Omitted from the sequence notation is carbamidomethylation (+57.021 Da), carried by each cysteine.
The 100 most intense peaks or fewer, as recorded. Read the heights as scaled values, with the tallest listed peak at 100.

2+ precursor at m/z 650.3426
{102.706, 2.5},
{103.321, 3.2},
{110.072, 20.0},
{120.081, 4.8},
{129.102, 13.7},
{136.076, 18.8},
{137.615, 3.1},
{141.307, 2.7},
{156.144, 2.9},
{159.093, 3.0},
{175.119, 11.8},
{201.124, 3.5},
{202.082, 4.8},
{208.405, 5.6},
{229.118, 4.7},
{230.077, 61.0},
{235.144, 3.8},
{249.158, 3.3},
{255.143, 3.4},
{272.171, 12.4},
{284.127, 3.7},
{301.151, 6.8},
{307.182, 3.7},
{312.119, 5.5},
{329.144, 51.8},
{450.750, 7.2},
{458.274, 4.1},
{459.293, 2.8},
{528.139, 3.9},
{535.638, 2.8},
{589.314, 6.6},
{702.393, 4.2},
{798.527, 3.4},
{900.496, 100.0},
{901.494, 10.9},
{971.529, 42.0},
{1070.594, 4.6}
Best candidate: NDVAPTLMSVPR
Assignment confidence: 0.99
Modifications: none
Chemical formula: C55H94N16O18S
Calculated monoisotopic mass: 1298.6653 Da
Error: +4.1 ppm
Explained intensity: 74%
Backbone bonds with an ion: 8 of 11
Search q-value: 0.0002
Neutral mass: 1298.671 Da
Order not fixed by the main ion series: N1-D2, P5-T6, S9-V10
Peak annotations:
ion	m/z
y(1)	175.119
y(2)	272.171
y(4)	458.274
y(5)	589.314
y(6)	702.393
y(8)	900.496
y(8)²⁺	450.750
y(9)	971.529
y(10)	1070.594
b(2)	230.077
b(3)	329.144
y(2)-NH3	255.143
b(3)-NH3	312.119
a(2)	202.082
a(3)	301.151
y(8)+i	901.494

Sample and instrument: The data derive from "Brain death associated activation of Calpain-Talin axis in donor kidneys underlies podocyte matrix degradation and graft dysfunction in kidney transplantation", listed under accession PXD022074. Organism: Homo sapiens. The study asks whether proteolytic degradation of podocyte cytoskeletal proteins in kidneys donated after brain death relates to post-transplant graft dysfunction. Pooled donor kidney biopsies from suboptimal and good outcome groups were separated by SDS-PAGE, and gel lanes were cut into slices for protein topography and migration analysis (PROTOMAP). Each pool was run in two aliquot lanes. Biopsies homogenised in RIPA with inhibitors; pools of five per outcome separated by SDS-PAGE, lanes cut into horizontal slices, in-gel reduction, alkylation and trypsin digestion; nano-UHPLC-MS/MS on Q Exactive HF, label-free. Recorded for this sample: run type: fraction series; material: kidney cortex biopsy, pooled; fraction: gel slice 07. Peptides were generated by digestion with trypsin. What were the spectra measured on? Q Exactive HF.